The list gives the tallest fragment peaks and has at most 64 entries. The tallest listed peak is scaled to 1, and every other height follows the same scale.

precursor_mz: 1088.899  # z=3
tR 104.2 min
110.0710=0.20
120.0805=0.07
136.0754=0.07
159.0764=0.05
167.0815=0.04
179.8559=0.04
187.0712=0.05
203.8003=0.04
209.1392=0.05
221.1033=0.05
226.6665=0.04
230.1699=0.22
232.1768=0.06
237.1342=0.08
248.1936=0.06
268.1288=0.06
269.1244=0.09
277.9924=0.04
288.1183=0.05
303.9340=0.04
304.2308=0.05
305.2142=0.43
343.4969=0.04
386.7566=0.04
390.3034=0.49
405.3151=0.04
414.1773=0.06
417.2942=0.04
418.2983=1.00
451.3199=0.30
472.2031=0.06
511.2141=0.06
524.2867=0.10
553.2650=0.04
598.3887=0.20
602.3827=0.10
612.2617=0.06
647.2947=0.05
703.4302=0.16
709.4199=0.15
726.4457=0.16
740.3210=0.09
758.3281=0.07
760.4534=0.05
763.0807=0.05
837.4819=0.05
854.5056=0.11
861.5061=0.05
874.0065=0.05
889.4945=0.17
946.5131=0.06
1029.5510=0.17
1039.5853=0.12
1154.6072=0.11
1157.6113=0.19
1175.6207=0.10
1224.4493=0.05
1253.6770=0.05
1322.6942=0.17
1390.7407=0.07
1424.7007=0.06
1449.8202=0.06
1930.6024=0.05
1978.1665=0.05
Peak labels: y1 +K(+304.21) 451.3199 | y2 +F 598.3887 | y3 +Q 726.4457 | y4 +Q 854.5056 | y6 +NA 1039.5853 | y7 +D 1154.6072 | y8 +V 1253.6770 | y9 +H 1390.7407 | b1 +(+304.21)-L 418.2983 | b3 +PS 602.3827 | b4 +T 703.4302 | b5 +G 760.4534 | b6 +E 889.4945 | b7 +G 946.5131 | b9 +TQ 1175.6207 | b10 +F 1322.6942 | y3-NH3 709.4199 | y4-NH3 837.4819 | b8-H2O 1029.5510 | b9-H2O 1157.6113 | a1 390.3034 | int(TG) 159.0764 | int(GE) 187.0712 | int(HV-CO) 209.1392 | int(HV) 237.1342 | int(TGE) 288.1183 | int(FEH) 414.1773 | int(PSTGE) 472.2031 | int(YLFE) 553.2650 | imm(H) 110.0710 | imm(F) 120.0805 | imm(Y) 136.0754 | whole tag 305.2142
Best hit: (+304.21)-LPSTGEGTQFYLFEHVDNAQQFK(+304.21)
Chance of being right: 99%
Matched intensity: 74%
Protein's organism: Mus musculus
Neutral mass: 3263.675 Da

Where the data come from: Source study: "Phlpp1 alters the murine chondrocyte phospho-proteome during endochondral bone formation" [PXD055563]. Organism: Mus musculus. Sample details: material: chondrocytes; extract: total protein (unenriched); fraction: 07. Proteolytic enzyme: trypsin. The data come from Orbitrap Fusion Lumos.